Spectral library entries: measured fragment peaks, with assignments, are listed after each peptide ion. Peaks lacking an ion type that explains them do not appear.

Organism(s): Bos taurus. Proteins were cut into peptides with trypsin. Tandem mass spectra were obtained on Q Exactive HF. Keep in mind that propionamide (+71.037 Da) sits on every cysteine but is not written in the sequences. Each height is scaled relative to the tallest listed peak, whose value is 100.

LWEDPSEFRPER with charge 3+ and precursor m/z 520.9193
-----
(509.26 100) "y8(2+)"
(631.29 26) "y10(2+)"
(175.12 15) "y1"
(272.18 12) "a2"
(724.33 10) "y11(2+)"
(120.08 8) "immonium F"
(566.77 8) "y9(2+)"
(159.09 7) "immonium W"
(300.17 7) "b2"
(500.75 7) "y8-NH3(2+)"
(622.29 6) "y10-H2O(2+)"
(352.69 6) "y5(2+)"
(500.25 4) "y8-H2O(2+)"
(401.21 3) "y3"
(185.09 3) "int. PS"
-----
Estimated probability: 0.99

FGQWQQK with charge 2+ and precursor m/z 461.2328
-----
(120.08 100) "immonium F"
(101.07 19) "immonium Q"
(129.10 16) "y1-H2O"
(147.11 13) "y1"
(589.31 12) "y4"
(258.14 10) "y2-NH3"
(205.10 10) "b2"
(177.10 9) "a2"
(84.08 9) "immonium K-NH3"
(275.17 9) "y2"
(774.39 9) "y6"
(84.04 8) "immonium Q-NH3"
(130.09 8) "y1-NH3"
(386.20 6) "y3-NH3"
(333.15 6) "b3"
(257.16 5) "y2-H2O"
(757.36 4) "y6-NH3"
(700.34 4) "y5-NH3"
(186.09 4) "int. GQ"
(315.14 4) "b3-H2O"
(403.23 4) "y3"
(385.22 3) "y3-H2O"
(359.19 3) "y5(2+)"
(159.09 3) "immonium W"
(443.20 3) "int. QWQ"
(717.36 3) "y5"
-----
Estimated probability: 0.99